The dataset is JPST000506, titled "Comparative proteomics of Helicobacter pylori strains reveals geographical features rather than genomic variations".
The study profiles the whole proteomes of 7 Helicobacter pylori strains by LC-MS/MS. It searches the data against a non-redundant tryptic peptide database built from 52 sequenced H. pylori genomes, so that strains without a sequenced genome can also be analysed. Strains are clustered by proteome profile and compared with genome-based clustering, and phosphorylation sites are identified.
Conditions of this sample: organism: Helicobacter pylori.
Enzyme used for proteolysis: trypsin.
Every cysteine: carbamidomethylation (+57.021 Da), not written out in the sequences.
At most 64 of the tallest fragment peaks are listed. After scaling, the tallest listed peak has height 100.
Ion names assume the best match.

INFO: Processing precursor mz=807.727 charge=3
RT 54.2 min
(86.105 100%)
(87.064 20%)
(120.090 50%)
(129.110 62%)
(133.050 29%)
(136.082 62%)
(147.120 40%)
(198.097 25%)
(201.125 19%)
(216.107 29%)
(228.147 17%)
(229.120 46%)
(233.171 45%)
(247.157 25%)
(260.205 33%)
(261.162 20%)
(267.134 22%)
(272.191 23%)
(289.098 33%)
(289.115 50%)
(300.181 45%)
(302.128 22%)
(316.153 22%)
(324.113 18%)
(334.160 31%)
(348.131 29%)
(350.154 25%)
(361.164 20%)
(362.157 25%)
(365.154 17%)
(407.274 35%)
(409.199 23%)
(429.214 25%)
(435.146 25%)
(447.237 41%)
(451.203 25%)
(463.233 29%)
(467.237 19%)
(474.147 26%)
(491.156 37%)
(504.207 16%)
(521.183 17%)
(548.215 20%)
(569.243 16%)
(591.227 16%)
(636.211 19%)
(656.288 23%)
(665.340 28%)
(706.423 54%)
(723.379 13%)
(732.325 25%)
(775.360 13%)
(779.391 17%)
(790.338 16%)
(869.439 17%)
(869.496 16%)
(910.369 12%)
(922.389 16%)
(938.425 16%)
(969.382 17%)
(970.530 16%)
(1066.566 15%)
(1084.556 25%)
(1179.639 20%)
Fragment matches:
y5 706.423
y3 407.274
y2 260.205
y8 1084.556
y9-H2O 1179.639
y6 869.496
y7 970.530
y8-H2O 1066.566
Proposed sequence: GVIDSYCQSDVLNTYWLFLK
Probability: 0.90
Not ruled out: none
Formula: C112H165N25O33S; Matched intensity: 12%; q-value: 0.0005; Measured neutral mass: 2420.159 Da; Order taken from the database: G1-L12, W16-L17, L19-K20